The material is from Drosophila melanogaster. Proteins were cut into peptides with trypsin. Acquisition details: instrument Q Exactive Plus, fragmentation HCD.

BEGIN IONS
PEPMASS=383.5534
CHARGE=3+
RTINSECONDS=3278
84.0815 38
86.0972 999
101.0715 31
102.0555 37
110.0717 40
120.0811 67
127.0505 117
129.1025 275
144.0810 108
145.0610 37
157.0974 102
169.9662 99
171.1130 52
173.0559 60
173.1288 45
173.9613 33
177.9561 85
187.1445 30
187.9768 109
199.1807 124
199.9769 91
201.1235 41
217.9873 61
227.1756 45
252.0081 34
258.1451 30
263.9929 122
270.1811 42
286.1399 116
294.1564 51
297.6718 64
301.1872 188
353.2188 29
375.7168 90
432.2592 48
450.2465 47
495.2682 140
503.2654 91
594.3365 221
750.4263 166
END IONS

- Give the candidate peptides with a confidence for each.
  GDIIGVVGHPGK
Confidence in the match: 99%
Runners-up: none

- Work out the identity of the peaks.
  84.0815,Imm-K-NH3
86.0972,Imm-L/I
110.0717,Imm-H
129.1025,y1-H2O+
145.0610,a2+
157.0974,int GV
171.1130,int IG
173.0559,b2+
199.1807,int II-CO
227.1756,int II
258.1451,a3+
270.1811,int IGV
286.1399,b3+
294.1564,int VGH
297.6718,y6++
301.1872,y3+
375.7168,y8++
432.2592,y9++
495.2682,y5+
594.3365,y6+
750.4263,y8+

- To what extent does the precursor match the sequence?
  Compared with the calculated m/z (383.5523), the error amounts to +3.0 ppm.